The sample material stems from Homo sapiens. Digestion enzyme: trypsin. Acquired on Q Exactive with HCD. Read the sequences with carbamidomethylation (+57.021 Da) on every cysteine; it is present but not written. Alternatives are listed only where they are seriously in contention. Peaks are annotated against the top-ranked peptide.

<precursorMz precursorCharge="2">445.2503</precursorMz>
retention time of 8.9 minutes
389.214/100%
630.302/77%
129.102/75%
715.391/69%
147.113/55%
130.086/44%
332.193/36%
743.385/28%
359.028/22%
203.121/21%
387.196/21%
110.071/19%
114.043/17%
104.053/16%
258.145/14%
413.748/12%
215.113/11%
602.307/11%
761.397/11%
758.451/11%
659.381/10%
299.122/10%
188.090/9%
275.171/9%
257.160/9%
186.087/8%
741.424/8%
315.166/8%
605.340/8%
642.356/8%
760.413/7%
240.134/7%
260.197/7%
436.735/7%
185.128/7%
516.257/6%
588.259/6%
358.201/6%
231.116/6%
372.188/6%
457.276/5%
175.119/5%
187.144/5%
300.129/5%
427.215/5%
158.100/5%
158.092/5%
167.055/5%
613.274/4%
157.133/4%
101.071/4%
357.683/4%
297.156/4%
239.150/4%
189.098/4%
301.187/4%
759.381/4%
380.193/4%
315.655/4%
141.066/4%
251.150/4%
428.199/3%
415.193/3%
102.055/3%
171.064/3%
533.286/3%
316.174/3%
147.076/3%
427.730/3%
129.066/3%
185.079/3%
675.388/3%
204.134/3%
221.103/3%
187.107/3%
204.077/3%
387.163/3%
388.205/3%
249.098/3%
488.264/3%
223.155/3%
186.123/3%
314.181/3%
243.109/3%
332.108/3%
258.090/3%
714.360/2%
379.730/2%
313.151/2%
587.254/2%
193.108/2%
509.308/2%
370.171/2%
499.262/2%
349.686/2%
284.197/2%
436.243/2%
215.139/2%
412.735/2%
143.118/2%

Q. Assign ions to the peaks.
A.
147.113 → y1 +K
260.197 → y2 +L
659.381 → y5 +REN
758.451 → y6 +V
379.730 → y6^2+
231.116 → b2 +MV
516.257 → b4 +RE
630.302 → b5 +N
315.655 → b5^2+
743.385 → b6 +L
129.102 → y1-H2O
130.086 → y1-NH3
642.356 → y5-NH3
741.424 → y6-NH3
613.274 → b5-NH3
203.121 → a2
488.264 → a4
602.307 → a5
715.391 → a6
436.243 → precursor-H2O^2+
436.735 → precursor-NH3^2+
499.262 → int VREN
102.055 → immonium E
104.053 → immonium M

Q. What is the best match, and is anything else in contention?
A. MVRENLK (98%)